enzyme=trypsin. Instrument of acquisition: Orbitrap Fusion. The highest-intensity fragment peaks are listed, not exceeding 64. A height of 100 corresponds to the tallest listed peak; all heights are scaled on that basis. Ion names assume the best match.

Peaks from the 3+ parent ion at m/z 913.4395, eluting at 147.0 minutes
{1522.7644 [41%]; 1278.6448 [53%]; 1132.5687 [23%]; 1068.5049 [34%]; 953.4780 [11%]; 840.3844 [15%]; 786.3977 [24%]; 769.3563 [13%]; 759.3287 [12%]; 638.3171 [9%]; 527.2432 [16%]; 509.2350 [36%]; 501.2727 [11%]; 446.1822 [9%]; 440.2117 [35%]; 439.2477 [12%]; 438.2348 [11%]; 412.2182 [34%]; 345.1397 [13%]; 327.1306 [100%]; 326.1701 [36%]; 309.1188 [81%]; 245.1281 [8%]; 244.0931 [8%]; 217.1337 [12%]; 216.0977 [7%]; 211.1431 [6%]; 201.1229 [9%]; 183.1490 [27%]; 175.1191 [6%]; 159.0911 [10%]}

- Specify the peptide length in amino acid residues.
  Residue count: 25.

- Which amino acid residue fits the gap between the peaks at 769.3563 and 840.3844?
  The spacing comes out at 71.0281. That corresponds to alanine (A), residue mass 71.0371.

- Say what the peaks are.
  - internal LP-CO, 183.1490
- internal IS, 201.1229
- internal LP, 211.1431
- internal SQ, 216.0977
- internal PF-CO, 217.1337
- internal QD, 244.0931
- internal PF, 245.1281
- b3-H2O, 309.1188
- internal DLP, 326.1701
- b3, 327.1306
- internal TQD, 345.1397
- a4, 412.2182
- y4, 438.2348
- b4, 440.2117
- b5-H2O, 509.2350
- b5, 527.2432
- y6, 638.3171
- b7, 759.3287
- y7, 769.3563
- y8, 840.3844
- y9, 953.4780
- y10, 1068.5049
- y12, 1278.6448
- y14, 1522.7644

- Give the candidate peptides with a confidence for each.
  [Gln->pyro-Glu]-QSQISMTTQDLPFPIDLAMAESGFK
Estimated probability: 99%

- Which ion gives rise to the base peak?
  The peak at m/z 327.1306 comes from b3, that is, the first 3 residues (QSQ), charge 1+.

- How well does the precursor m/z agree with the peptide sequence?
  The error is -0.5 ppm relative to the theoretical m/z of 913.4399.

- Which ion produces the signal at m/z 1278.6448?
  At m/z 1278.6448 the ion is y12, which denotes the last 12 residues (PIDLAMAESGFK), charge 1+.